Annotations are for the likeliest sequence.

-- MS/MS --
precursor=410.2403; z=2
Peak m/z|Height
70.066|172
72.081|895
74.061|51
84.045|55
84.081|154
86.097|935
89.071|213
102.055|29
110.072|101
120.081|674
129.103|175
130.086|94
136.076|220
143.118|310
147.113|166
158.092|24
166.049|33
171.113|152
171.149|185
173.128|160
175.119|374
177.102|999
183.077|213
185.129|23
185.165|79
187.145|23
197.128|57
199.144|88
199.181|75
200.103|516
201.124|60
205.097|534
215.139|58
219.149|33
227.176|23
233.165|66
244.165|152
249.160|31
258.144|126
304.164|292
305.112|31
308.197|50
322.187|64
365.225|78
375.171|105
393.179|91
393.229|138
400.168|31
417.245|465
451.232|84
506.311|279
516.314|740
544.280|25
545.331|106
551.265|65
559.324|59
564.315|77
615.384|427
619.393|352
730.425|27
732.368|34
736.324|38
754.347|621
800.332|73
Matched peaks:
  175.12 y1
  417.25 y3
  615.38 y5
  308.20 y5(2+)
  205.10 b2
  304.16 b3
  516.31 b5
  158.09 y1-NH3
  177.10 a2
  171.15 int. VV-CO
  199.14 int. VV
  72.08 immonium V
  84.05 immonium E-H2O
  86.10 immonium L/I
  102.06 immonium E
  120.08 immonium F
Likeliest peptide: GFVVLER
Confidence in the match: 95%
Formula: C38H62N10O10
Theoretical neutral mass: 818.4650 Da
Share of listed intensity explained: 53%
Bonds covered: 5 of 6

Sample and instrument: The sample was obtained from Arabidopsis thaliana. Sample conditions: strain: Col-0; material: root; treatment: biotin 150 µM, 1 h; extract: streptavidin pull-down of biotinylated proteins. The peptides result from digestion with trypsin. Recorded on Q Exactive HF. These are deconvoluted peaks, so an ion of higher charge, the precursor included, can appear at its 1+ m/z.